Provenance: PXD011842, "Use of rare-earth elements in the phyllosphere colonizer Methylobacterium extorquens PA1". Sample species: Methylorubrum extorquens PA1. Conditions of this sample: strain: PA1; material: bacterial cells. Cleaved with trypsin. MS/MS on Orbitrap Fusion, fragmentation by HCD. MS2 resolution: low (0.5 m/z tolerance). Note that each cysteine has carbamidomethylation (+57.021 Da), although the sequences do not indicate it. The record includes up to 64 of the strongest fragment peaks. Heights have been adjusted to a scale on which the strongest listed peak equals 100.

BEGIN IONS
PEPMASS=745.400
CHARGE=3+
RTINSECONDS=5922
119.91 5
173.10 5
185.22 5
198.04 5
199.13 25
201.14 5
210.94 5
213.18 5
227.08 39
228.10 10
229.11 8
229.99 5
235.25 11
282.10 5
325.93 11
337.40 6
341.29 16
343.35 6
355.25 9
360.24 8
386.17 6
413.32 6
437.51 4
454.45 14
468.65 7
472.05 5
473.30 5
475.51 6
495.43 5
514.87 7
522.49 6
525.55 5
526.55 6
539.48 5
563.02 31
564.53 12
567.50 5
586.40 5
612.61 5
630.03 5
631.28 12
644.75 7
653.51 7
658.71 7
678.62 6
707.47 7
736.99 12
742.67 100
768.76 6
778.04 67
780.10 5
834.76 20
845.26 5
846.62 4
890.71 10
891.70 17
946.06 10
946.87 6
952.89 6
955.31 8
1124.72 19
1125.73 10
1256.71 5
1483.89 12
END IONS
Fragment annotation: 890.71 -> y7 | 1124.72 -> y9 +PH | 563.02 -> y9^2 | 1483.89 -> y12 +PMM | 742.67 -> y12^2 | 778.04 -> y13^2 +A | 834.76 -> y14^2 +I | 955.31 -> y16^2 +QL | 227.08 -> b2 +IL | 454.45 -> b4 +VQ | 567.50 -> b5 +L | 343.35 -> y2-18 | 946.06 -> y16-18^2 | 631.28 -> y16-18^3 | 437.51 -> b4-17 | 199.13 -> a2 | 1125.73 -> y9 13C
Hits: {"ILVQLIAPMMPHLAEESWR": "90%"}
Modifications: none
Formula: C102H164N26O26S2
Share of listed intensity explained: 55%
Backbone bonds with an ion: 8 of 18
From protein: Leucine--tRNA ligase (leuS, A0A2N9AUK5)
Measured neutral mass: 2233.178 Da